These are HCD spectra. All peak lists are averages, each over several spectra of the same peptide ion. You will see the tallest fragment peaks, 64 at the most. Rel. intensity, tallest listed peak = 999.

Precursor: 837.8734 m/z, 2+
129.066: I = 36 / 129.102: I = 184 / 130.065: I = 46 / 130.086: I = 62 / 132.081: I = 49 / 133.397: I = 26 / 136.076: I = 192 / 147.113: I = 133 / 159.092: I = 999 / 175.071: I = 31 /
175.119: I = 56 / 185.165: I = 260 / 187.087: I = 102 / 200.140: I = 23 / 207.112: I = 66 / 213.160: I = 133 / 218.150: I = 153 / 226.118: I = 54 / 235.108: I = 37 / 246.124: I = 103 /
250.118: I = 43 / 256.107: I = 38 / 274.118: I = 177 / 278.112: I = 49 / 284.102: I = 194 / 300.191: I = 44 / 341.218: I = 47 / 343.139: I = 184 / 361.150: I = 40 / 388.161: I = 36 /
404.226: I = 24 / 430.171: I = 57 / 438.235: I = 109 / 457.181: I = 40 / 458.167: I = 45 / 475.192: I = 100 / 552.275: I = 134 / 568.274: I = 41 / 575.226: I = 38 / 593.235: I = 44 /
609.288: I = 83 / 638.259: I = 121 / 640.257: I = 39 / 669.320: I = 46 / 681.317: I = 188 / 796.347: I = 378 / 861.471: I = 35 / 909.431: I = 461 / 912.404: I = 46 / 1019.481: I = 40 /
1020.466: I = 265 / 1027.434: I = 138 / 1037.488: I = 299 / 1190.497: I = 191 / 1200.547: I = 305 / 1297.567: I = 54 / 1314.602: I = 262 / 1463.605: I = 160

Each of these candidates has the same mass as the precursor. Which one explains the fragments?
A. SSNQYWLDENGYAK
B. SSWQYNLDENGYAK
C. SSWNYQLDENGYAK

The answer is C, SSWNYQLDENGYAK. b and y ions matched to peaks: 8 for A, 10 for B and 14 for C.

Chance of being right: 0.99
Peaks accounted for: 129.10 is y1-H2O; 130.09 is y1-NH3; 136.08 is immonium Y; 147.11 is y1; 159.09 is immonium W; 175.07 is b2; 200.14 is y2-H2O; 207.11 is int. YA-CO; 218.15 is y2; 235.11 is int. YA; 246.12 is int. SW-CO; 250.12 is int. NY-CO; 256.11 is int. SW-H2O; 274.12 is int. SW; 278.11 is int. NY; 343.14 is b3-H2O; 361.15 is b3; 388.16 is int. SWN; 438.24 is y4; 457.18 is b4-H2O; 458.17 is b4-NH3; 475.19 is b4; 552.28 is y5; 638.26 is b5; 681.32 is y6; 796.35 is y7; 909.43 is y8; 1019.48 is y9-H2O; 1020.47 is y9-NH3; 1037.49 is y9; 1200.55 is y10; 1297.57 is y11-NH3; 1314.60 is y11